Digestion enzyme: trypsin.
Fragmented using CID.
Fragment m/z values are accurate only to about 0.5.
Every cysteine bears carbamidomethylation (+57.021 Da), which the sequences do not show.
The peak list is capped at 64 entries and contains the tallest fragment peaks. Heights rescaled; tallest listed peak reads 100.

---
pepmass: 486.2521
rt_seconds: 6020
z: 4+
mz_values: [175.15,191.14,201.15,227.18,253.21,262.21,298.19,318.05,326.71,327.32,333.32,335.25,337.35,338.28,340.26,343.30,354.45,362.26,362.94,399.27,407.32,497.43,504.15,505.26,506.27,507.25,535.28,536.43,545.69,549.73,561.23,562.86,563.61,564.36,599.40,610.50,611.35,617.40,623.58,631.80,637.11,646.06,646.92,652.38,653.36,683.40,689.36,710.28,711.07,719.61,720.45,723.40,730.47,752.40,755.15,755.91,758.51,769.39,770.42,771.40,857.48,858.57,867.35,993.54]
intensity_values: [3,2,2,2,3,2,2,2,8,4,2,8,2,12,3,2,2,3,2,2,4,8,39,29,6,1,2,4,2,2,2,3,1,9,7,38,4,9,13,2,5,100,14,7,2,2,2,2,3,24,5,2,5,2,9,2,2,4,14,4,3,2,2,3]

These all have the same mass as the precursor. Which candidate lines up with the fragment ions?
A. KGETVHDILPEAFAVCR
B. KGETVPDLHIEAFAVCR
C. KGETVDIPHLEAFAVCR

Option: A; peptide: KGETVHDILPEAFAVCR.

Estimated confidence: firm, 99%
Assigned peaks: {"y1": 175.15, "y4++": 253.21, "b6++ or y5++": 326.71, "y2": 335.25, "y6++": 362.26, "b9++": 497.43, "b11++": 610.50, "y11++ or b12++": 646.06, "b13++": 719.61, "b14++ or y13-H2O++": 755.15, "b9": 993.54}